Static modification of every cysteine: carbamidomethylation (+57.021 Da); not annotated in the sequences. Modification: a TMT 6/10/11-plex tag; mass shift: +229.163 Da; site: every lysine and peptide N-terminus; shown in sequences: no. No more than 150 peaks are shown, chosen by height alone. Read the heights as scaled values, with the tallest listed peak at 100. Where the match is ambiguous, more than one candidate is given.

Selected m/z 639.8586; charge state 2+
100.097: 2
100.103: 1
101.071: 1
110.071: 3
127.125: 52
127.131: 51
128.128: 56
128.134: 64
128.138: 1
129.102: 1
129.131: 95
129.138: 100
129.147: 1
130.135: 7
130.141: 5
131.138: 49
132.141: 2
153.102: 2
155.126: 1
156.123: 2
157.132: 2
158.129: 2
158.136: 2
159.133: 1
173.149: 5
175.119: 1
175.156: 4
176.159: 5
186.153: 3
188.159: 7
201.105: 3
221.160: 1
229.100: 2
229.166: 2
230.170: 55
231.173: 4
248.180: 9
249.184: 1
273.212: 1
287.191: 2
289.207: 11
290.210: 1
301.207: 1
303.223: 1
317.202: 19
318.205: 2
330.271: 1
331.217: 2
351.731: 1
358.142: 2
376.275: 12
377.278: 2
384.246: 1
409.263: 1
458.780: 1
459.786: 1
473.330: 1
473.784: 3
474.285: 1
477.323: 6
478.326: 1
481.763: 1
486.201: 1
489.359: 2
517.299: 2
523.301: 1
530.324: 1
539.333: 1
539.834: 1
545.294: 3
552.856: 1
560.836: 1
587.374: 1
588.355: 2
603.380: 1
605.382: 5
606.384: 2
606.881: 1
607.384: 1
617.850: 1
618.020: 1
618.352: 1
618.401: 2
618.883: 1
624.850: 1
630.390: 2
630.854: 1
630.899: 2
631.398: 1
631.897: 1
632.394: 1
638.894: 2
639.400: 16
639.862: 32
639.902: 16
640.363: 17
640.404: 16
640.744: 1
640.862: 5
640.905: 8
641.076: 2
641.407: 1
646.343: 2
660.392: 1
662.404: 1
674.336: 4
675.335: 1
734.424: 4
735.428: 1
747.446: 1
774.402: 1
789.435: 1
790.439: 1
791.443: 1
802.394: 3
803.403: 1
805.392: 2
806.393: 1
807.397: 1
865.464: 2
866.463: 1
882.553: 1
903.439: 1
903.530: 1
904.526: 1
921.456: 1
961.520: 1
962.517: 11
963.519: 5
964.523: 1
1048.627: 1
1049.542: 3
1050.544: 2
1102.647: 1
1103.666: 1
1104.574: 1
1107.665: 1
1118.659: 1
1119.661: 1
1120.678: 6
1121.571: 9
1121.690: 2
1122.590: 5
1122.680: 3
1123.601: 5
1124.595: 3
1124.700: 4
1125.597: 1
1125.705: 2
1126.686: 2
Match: SPMEQTK - 0.99
Mods: only the fixed ones; Chemical formula: C49[13C]8H97N11[15N]2O17S; Theoretical neutral mass: 1277.7055 Da; Mass error: -2.2 ppm; Intensity explained: 75%; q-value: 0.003; Species: Oreochromis niloticus; Measured neutral mass: 1277.703 Da
Peak identities: Q immonium (101.07) | reporter (127.13) | reporter (127.13) | reporter (128.13) | reporter (128.13) | reporter (128.14) | reporter (129.13) | reporter (129.14) | reporter (130.14) | reporter (130.14) | reporter (131.14) | reporter 13C (132.14) | intact tag (230.17) | intact tag 13C (231.17) | a1 (289.21) | a1 13C (290.21) | b1 (317.20) | b1 13C (318.21) | int PME (358.14) | y1 (376.28) | y1 13C (377.28) | y2 (477.32) | y2 13C (478.33) | y6^2 (481.76) | int PMEQ (486.20) | a3 (517.30) | b3 (545.29) | y3-H2O (587.37) | y3-NH3 (588.36) | y3 (605.38) | y3 13C (606.38) | y3 13C2 (607.38) | precursor-H2O^2 (630.85) | precursor^2 (639.86) | precursor^2 13C (640.36) | precursor^2 13C2 (640.86) | a4 (646.34) | b4 (674.34) | b4 13C (675.34) | y4 (734.42) | y4 13C (735.43) | a5 (774.40) | b5 (802.39) | b5 13C (803.40) | y5 (865.46) | y5 13C (866.46) | b6 (903.44) | y6 (962.52) | y6 13C (963.52) | y6 13C2 (964.52)

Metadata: Sample species: Oreochromis niloticus niloticus. Nile tilapia were infected with a virulent Streptococcus agalactiae strain (HN016) or its attenuated passage-derived strain (YM001), alongside uninfected controls, to study how the pathogen causes acute meningitis. Host tissues were analysed by TMT-labelled quantitative proteomics with high-pH peptide fractionation. Sample details: fraction: 10. The sample was digested using trypsin. Recorded with HCD fragmentation (instrument: Q Exactive).